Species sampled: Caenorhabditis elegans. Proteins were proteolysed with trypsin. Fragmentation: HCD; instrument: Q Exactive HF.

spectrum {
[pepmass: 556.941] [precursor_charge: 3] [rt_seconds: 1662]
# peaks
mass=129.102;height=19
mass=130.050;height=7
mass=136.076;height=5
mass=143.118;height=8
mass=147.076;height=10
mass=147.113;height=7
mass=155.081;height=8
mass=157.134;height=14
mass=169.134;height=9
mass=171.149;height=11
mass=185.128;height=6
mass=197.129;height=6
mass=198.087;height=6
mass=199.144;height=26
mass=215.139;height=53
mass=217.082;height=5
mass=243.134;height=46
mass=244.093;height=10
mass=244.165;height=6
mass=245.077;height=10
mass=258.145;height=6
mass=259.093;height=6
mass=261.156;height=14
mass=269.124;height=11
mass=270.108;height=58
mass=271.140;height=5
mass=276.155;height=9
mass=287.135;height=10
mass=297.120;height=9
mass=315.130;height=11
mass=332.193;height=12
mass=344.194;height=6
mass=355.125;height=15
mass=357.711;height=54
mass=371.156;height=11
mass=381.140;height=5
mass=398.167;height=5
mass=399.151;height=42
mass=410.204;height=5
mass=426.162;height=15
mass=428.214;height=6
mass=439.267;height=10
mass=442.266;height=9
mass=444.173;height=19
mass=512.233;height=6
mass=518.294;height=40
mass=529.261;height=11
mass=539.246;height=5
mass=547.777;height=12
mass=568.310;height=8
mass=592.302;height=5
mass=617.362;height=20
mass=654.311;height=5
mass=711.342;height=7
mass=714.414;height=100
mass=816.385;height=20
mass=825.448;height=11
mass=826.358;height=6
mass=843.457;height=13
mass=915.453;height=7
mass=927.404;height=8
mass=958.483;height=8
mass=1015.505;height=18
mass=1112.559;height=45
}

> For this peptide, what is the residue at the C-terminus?
Lysine (K).

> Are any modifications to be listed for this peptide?
Affirmative: a diglycine remnant of ubiquitin on K13.

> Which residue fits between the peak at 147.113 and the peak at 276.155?
The gap comes to 129.042. The residue that fits is glutamate (E), residue mass 129.043.

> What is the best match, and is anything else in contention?
- IEEGGAPGDEPVK(gg)EK 0.99

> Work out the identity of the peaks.
147.113 (y1), 276.155 (y2), 518.294 (y3), 617.362 (y4), 714.414 (y5), 357.711 (y5^2), 843.457 (y6), 958.483 (y7), 1015.505 (y8), 1112.559 (y9), 592.302 (y10^2), 243.134 (b2), 654.311 (b7), 826.358 (b9), 129.102 (y1-18), 258.145 (y2-18), 825.448 (y6-18), 547.777 (y9-18^2), 539.246 (b6-18), 215.139 (a2), 155.081 (internal-PG), 169.134 (internal-PV-28), 197.129 (internal-PV), 217.082 (internal-DE-28), 244.093 (internal-EGG), 245.077 (internal-DE), 259.093 (internal-EE), 270.108 (internal-PGD), 315.130 (internal-EGGA), 399.151 (internal-PGDE), 439.267 (internal-PVK(gg)), 568.310 (internal-EPVK(gg))

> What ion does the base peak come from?
m/z 714.414 is due to y5, that is, the last 5 residues (PVKEK), charge 1+.

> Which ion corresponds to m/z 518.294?
The peak at m/z 518.294 belongs to y3, i.e. the last 3 residues (KEK), charge 1+.